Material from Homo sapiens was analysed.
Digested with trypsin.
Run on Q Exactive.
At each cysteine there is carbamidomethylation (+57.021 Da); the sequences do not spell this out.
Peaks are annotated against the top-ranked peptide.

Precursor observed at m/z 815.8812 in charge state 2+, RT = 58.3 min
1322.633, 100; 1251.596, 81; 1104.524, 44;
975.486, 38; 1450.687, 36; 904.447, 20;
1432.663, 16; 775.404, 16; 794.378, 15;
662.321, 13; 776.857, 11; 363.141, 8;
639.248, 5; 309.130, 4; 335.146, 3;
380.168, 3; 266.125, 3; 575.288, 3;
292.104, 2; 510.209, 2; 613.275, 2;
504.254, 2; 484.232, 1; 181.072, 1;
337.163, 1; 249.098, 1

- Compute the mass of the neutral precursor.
  In daltons, 1629.748, from (m/z − 1.00728) × 2.

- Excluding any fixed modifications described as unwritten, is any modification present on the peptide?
  Yes, this peptide carries carbamylation on the N-terminus.

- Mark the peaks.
  181.072 -> b1+, 292.104 -> b2-NH3+, 309.130 -> b2+, 363.141 -> b3-NH3+, 380.168 -> b3+, 504.254 -> y4+, 510.209 -> b4-NH3+, 575.288 -> y5+, 639.248 -> b5-NH3+, 662.321 -> y6+, 775.404 -> y7+, 904.447 -> y8+, 975.486 -> y9+, 1104.524 -> y10+, 1251.596 -> y11+, 1322.633 -> y12+, 1450.687 -> y13+

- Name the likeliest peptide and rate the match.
  (carb)-HQAFEAELSANQSR
Assignment confidence: 0.90